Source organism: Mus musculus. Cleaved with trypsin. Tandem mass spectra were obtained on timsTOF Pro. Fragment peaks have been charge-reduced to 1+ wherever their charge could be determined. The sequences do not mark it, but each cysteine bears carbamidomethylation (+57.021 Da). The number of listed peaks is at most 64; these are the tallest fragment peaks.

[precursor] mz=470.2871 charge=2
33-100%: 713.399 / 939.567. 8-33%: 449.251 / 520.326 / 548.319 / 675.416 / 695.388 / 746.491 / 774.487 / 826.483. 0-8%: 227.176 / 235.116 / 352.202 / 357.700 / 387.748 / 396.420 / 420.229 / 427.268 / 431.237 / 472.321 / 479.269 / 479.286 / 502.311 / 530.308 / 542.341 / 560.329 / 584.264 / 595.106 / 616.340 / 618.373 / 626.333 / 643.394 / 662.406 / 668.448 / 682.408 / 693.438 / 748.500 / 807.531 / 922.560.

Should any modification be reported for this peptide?
Modified: yes (hydroxyisobutyrylation on K5).

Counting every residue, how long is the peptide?
Length: 7 residues.

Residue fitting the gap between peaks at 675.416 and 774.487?
Observed difference: 99.071. Matching residue: valine (V). Residue mass: 99.068.

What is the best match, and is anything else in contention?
{"LLPHK[+86.0368]VF": "90%"}

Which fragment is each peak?
b2 (227.176), b6++ (387.748), int PHK[+86.0368] (449.251), y3 (479.286), int PHK[+86.0368]V (548.319), y4 (616.340), b5 (675.416), y5 (713.399), a6 (746.491), b6 (774.487), y6 (826.483), precursor (939.567)

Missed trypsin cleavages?
None present.

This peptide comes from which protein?
Glucose-6-phosphate isomerase (Gpi, P06745), residues 462 to 468.

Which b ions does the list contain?
b2, b5 and b6.

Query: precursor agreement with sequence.
By calculation the m/z is 470.2867, which means an error of +0.8 ppm.